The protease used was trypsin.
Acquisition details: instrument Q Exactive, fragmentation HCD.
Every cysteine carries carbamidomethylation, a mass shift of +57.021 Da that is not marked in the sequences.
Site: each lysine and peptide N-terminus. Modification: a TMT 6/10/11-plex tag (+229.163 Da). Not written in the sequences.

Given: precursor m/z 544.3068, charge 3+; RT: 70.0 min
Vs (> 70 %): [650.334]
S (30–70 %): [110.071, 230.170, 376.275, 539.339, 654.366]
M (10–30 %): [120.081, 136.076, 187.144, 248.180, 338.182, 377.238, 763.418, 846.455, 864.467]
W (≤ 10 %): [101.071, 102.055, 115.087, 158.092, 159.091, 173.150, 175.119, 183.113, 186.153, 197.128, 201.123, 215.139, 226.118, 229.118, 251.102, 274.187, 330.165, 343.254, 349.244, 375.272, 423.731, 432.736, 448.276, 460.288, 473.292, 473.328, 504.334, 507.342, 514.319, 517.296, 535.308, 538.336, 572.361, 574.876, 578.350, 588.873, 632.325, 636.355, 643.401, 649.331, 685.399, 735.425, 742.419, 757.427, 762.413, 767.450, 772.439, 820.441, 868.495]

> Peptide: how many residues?
10 amino acid residues.

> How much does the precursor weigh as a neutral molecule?
Evaluating 3 × (m/z − 1.00728) gives 1629.899 Da.

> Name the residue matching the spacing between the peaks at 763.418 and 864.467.
The match is threonine (T): gap 101.049, residue mass 101.048.

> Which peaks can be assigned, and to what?
650.334,b4
376.275,y1
539.339,y2
654.366,y3
230.170,cleaved tag
136.076,Y immonium
187.144,int IT-CO
763.418,b5
846.455,b6-H2O
120.081,F immonium
377.238,b1
864.467,b6
767.450,y4
215.139,int IT
448.276,b2
535.308,b3
201.123,int DI-CO
330.165,int DIT
197.128,int IT-H2O
229.118,int DI
636.355,y3-H2O
735.425,a5
349.244,a1
517.296,b3-H2O
868.495,y5
632.325,b4-H2O

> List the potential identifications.
FASDITLDYK (99%)